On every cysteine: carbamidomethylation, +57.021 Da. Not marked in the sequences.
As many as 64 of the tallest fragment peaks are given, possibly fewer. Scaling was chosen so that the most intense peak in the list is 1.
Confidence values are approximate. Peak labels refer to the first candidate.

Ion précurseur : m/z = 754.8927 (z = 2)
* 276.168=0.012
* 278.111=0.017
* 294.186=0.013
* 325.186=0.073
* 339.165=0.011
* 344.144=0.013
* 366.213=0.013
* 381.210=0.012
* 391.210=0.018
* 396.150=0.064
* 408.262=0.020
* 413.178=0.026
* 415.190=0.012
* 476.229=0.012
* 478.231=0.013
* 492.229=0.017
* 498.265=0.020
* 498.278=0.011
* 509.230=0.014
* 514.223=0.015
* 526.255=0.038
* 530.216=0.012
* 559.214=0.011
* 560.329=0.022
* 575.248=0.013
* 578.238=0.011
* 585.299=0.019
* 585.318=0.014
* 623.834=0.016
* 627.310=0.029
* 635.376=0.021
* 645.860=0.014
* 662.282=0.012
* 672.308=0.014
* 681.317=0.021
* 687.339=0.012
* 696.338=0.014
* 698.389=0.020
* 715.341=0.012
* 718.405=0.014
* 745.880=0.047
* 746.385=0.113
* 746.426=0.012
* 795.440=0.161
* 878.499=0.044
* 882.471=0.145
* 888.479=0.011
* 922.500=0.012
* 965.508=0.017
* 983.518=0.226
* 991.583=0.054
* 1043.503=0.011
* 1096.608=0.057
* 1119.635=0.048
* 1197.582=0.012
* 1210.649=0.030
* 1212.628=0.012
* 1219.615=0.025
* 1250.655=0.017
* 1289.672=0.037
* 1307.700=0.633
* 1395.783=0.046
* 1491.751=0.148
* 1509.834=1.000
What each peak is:
m/z 294.186: y2 +FK
m/z 498.265: y4 +FG
m/z 585.299: y5 +S
m/z 698.389: y6 +L
m/z 795.440: y7 +P
m/z 882.471: y8 +S
m/z 983.518: y9 +T
m/z 1096.608: y10 +L
m/z 1210.649: y11 +N
m/z 1307.700: y12 +P
m/z 413.178: b4
m/z 526.255: b5 +L
m/z 627.310: b6 +T
m/z 965.508: y9-H2O
m/z 1289.672: y12-H2O
m/z 396.150: b4-NH3
m/z 509.230: b5-NH3
m/z 696.338: b7-H2O
m/z 1197.582: b12-H2O
m/z 745.880: parent-H2O^2
m/z 746.385: parent-NH3^2
m/z 325.186: int PNL
Assignment: SNPNLTSPLSFGFK
Confidence: 99%
Monoisotopic mass: 1507.7671 Da; Bond coverage: 10 of 13; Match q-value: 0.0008; Neutral mass: 1507.771 Da; Stretches of unproven order: S1-N2, F11-G12, F13-K14

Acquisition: The sample comes from Flavobacterium johnsoniae. Sample details: medium: CYE medium. Peptides were produced with trypsin as the protease. Note that the instrument was timsTOF Pro.